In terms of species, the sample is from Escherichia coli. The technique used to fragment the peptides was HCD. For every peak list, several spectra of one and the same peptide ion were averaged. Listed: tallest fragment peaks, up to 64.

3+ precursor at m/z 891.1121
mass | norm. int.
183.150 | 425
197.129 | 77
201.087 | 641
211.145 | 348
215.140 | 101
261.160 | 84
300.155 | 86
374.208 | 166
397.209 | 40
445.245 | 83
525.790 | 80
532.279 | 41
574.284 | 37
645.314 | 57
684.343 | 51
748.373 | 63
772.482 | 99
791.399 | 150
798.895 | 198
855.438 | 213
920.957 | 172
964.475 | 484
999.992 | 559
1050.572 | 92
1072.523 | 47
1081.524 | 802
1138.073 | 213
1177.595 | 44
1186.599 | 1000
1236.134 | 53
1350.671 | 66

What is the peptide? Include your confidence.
{"AEVPLYASMLTQAMDYDRILAGSR": 0.99}

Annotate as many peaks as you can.
mz,ion
772.48,y7
1050.57,y9
525.79,y9^2+
684.34,y12^2+
748.37,y13^2+
798.90,y14^2+
855.44,y15^2+
920.96,y16^2+
964.48,y17^2+
999.99,y18^2+
1081.52,y19^2+
1138.07,y20^2+
1186.60,y21^2+
791.40,y21^3+
1236.13,y22^2+
201.09,b2
300.16,b3
397.21,b4
1072.52,y19-H2O^2+
1177.60,y21-H2O^2+
183.15,internal PL-CO
197.13,internal VP
211.15,internal PL
215.14,internal LT
374.21,internal PLY
445.25,internal PLYA
532.28,internal PLYAS